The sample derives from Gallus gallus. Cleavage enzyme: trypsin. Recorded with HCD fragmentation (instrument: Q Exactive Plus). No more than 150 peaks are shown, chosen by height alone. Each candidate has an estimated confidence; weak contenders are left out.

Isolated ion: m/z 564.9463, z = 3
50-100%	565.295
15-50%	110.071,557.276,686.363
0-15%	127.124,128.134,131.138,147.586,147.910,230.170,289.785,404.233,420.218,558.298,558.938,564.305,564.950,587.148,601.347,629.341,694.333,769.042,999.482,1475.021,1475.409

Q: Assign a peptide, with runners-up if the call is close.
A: [TMT6plex]-SSPGAGPSEHHSASR - 99%

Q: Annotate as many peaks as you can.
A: immonium H 110.07, reporter 127.12, reporter 128.13, reporter 131.14, intact tag 230.17, b2 404.23, y4 420.22, y5 557.28, b4 558.30, p-H2O+++ 558.94, a5 601.35, b5 629.34, b6 686.36, y6 694.33, b9 999.48

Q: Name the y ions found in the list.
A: y4, y5 and y6.

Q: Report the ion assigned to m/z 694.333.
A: m/z 694.333 is identified as y6, representing the last 6 residues (HHSASR), charge 1+.

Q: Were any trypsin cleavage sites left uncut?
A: No missed cleavages.

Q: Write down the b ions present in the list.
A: b2, b4, b5, b6 and b9.